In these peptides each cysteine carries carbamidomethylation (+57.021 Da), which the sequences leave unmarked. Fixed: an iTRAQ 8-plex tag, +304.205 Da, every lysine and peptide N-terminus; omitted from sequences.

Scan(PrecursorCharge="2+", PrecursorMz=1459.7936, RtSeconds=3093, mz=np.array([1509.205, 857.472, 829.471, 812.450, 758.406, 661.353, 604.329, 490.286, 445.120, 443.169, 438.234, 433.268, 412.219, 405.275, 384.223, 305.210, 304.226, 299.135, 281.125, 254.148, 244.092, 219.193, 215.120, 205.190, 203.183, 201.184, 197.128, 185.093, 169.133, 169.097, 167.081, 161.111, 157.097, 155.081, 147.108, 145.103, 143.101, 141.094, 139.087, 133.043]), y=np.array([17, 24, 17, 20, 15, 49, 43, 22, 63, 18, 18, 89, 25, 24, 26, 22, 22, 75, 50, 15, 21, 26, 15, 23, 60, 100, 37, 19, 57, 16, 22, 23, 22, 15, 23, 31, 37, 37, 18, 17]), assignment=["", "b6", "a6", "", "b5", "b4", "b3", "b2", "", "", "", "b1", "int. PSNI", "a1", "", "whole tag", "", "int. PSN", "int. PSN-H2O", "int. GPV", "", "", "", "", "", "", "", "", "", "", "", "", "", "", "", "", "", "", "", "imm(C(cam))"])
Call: QGNGPVLVCAPSNIAVDQLTEK (confidence 90%)
Mods: only the fixed ones | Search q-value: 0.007 | Observed mass: 2917.573 Da

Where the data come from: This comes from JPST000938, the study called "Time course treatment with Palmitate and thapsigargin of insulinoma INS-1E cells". Taxonomy: Rattus rattus. Experimental condition: material: INS-1E insulinoma cells; strain: INS-1E. Protein digestion was performed with trypsin. MS/MS on LTQ Orbitrap Velos, fragmentation by HCD.